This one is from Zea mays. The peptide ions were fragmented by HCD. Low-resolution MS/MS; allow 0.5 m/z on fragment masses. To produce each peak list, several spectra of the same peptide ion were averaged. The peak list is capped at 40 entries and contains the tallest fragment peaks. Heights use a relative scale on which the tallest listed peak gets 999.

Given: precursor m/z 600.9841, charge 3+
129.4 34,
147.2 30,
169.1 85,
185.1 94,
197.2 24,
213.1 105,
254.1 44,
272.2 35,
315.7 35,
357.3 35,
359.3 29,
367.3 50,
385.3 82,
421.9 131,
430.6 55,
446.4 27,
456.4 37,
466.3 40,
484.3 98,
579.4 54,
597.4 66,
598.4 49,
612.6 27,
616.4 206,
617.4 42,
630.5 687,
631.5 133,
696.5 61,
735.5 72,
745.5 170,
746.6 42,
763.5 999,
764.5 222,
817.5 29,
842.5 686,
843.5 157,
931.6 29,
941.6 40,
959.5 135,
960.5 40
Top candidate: KSDVGEFPVPDPSSLVK, 99%
Modified residues: none; Theoretical neutral mass: 1799.9305 Da; Matched intensity: 77%; Bond coverage: 8 of 16
Matched peaks:
147.2 y1
359.3 y3
446.4 y4
630.5 y6
315.7 y6^2
745.5 y7
842.5 y8
616.4 b6
763.5 b7
959.5 b9
735.5 a7
421.9 y8^2 or b8-18^2
617.4 b6 isotope
631.5 y6 isotope
746.6 y7 isotope
764.5 b7 isotope
843.5 y8 isotope
960.5 b9 isotope